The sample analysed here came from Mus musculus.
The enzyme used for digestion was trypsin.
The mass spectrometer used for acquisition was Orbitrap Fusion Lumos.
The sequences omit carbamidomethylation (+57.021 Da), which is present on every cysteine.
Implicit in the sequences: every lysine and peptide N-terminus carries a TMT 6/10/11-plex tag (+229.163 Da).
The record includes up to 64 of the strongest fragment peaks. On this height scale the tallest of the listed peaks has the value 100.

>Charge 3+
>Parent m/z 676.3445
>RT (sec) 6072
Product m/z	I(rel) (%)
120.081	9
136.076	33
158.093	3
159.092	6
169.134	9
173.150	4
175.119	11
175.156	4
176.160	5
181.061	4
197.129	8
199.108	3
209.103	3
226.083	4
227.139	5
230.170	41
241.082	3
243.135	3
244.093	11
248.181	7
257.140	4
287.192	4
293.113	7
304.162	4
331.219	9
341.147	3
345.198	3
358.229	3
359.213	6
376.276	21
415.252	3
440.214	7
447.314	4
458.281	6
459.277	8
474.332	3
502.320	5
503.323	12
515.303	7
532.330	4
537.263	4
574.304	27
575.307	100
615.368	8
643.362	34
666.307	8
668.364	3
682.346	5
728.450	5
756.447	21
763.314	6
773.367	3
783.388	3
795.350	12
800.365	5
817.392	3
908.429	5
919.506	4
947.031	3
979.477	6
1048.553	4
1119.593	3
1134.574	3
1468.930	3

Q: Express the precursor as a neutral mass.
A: 2026.012 Da, from (m/z − 1.00728) × 3.

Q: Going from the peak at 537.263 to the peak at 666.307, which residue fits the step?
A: The residue matching the gap of 129.044 is glutamate (E), residue mass 129.043.

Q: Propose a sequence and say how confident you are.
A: EVGQIYEALEETSSSR [very high]

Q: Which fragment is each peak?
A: 136.076 is immonium Y; 158.093 is y_1-NH3; 175.119 is y_1; 230.170 is intact tag; 331.219 is a_1; 359.213 is b_1; 458.281 is b_2; 515.303 is b_3; 537.263 is y_5; 615.368 is a_4; 643.362 is b_4; 666.307 is y_6; 728.450 is a_5; 756.447 is b_5; 795.350 is y_7; 908.429 is y_8; 919.506 is b_6; 979.477 is y_9; 1048.553 is b_7; 1119.593 is b_8

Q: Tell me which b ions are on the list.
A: b1, b2, b3, b4, b5, b6, b7 and b8.

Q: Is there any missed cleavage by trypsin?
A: Count: 0.